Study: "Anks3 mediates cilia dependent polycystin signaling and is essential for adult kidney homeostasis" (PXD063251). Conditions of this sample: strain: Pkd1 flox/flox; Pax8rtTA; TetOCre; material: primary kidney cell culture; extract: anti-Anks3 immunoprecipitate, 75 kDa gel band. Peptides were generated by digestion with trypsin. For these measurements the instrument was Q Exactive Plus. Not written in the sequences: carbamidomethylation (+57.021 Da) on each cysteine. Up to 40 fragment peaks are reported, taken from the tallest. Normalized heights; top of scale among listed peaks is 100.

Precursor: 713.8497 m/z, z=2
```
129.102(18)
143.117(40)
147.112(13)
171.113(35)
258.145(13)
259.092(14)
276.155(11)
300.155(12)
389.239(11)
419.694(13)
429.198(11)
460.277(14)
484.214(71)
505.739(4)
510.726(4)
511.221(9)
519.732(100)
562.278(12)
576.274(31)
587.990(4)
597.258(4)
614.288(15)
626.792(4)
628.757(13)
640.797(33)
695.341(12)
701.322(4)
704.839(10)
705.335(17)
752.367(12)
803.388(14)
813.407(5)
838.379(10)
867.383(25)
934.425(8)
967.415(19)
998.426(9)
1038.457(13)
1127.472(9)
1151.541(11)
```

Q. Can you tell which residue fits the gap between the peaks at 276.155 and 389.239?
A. Gap of 113.084 observed, consistent with residue mass 113.084 for leucine or isoleucine (L/I).

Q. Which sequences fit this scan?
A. RGPTSDSHEALEK
Assignment confidence: confident

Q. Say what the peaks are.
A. [(129.102, "y1-18"), (147.112, "y1"), (258.145, "y2-18"), (276.155, "y2"), (389.239, "y3"), (419.694, "b8^2+"), (460.277, "y4"), (484.214, "b9^2+"), (510.726, "b10-18^2+"), (511.221, "b10-17^2+"), (519.732, "b10^2+"), (576.274, "b11^2+"), (597.258, "b6-17"), (614.288, "b6"), (626.792, "y12-18^2+"), (640.797, "b12^2+"), (701.322, "b7"), (704.839, "prec-18^2+"), (705.335, "prec-17^2+"), (813.407, "y7"), (838.379, "b8"), (967.415, "b9"), (1038.457, "b10"), (1151.541, "b11")]

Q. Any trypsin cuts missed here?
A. Total missed: 1 (after R1).

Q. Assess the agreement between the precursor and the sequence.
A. Computed m/z 713.8497, giving 0.0 ppm error.

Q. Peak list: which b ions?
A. b6, b7, b8, b9, b10, b11 and b12.

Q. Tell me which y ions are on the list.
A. y1, y2, y3, y4 and y7.